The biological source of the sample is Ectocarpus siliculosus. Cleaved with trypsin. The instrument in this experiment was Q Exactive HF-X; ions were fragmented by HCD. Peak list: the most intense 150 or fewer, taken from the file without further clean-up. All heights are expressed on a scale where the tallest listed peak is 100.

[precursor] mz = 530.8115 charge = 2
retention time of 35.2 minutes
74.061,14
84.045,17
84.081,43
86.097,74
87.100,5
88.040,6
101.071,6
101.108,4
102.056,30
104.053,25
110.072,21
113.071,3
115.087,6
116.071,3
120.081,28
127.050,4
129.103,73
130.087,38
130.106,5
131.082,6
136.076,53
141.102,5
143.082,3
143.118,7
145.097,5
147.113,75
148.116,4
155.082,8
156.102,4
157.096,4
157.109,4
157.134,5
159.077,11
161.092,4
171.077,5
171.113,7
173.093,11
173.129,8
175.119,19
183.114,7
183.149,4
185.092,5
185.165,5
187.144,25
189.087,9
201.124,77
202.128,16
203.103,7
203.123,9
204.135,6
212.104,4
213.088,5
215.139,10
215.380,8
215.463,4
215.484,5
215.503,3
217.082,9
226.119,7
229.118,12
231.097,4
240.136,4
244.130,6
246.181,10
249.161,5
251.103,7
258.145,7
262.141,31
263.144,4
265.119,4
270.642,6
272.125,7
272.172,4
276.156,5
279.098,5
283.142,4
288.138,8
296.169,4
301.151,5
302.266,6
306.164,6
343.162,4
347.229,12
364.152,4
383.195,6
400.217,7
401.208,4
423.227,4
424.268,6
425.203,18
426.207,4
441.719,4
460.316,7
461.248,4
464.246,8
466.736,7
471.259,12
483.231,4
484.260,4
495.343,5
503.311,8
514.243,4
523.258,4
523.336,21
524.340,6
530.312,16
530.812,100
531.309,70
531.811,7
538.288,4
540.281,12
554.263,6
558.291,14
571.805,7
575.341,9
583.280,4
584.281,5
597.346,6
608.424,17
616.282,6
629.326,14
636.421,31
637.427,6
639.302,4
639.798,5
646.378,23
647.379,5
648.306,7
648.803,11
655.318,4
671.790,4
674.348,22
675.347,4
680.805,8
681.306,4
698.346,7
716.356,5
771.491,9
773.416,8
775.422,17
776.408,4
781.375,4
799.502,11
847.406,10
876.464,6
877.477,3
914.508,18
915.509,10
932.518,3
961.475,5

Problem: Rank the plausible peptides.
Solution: RGPLVIYDK
Match probability: 0.99

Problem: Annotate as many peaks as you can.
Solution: imm K-NH3 84.081 | imm L/I 86.097 | imm L/I M+1 87.100 | imm D 88.040 | imm K 101.108 | y1-H2O 129.103 | y1-NH3 130.087 | y1-H2O M+1 130.106 | imm Y 136.076 | y1 147.113 | y1 M+1 148.116 | y2-H2O 244.130 | y2 262.141 | y2 M+1 263.144 | b4 424.268 | y3 425.203 | y3 M+1 426.207 | a5 495.343 | b5 523.336 | b5 M+1 524.340 | p 2+ 530.812 | p 2+ M+1 531.309 | p 2+ M+2 531.811 | y4 538.288 | a6 608.424 | b6 636.421 | b6 M+1 637.427 | b8 914.508 | b8 M+1 915.509

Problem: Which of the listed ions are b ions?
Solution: b4, b5, b6 and b8.

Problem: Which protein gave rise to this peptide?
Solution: Large ribosomal subunit protein uL4 C-terminal domain-containing protein (Esi_0454_0002, D7G1N6), residues 203 to 211.